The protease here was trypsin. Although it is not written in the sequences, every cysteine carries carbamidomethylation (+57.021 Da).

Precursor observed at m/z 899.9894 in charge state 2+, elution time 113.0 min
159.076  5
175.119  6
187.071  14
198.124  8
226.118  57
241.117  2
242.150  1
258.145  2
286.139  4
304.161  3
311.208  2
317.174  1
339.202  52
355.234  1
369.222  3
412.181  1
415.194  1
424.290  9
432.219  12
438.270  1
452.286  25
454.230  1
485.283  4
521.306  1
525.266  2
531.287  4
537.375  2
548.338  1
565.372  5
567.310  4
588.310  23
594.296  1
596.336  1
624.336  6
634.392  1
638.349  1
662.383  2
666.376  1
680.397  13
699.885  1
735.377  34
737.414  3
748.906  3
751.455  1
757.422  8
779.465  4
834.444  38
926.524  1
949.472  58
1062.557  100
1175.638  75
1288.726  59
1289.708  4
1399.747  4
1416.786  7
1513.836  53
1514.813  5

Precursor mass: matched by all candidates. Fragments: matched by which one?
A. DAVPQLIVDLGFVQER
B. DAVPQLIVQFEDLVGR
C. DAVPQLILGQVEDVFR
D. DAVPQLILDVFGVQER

D, sequence DAVPQLILDVFGVQER.

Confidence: 0.99
Ions assigned: 175.119 [y1], 304.161 [y2], 432.219 [y3], 531.287 [y4], 588.310 [y5], 735.377 [y6], 834.444 [y7], 949.472 [y8], 1062.557 [y9], 1175.638 [y10], 1288.726 [y11], 1416.786 [y12], 1513.836 [y13], 757.422 [y13++], 187.071 [b2], 286.139 [b3], 624.336 [b6], 737.414 [b7], 415.194 [y3-NH3], 1399.747 [y12-NH3], 699.885 [y12-H2O++], 748.906 [y13-NH3++], 159.076 [a2], 258.145 [a3], 596.336 [a6], 198.124 [internal-PQ-CO], 226.118 [internal-PQ], 242.150 [internal-QL], 339.202 [internal-PQL], 355.234 [internal-QLI], 438.270 [internal-VPQL], 452.286 [internal-PQLI], 565.372 [internal-PQLIL], 680.397 [internal-PQLILD]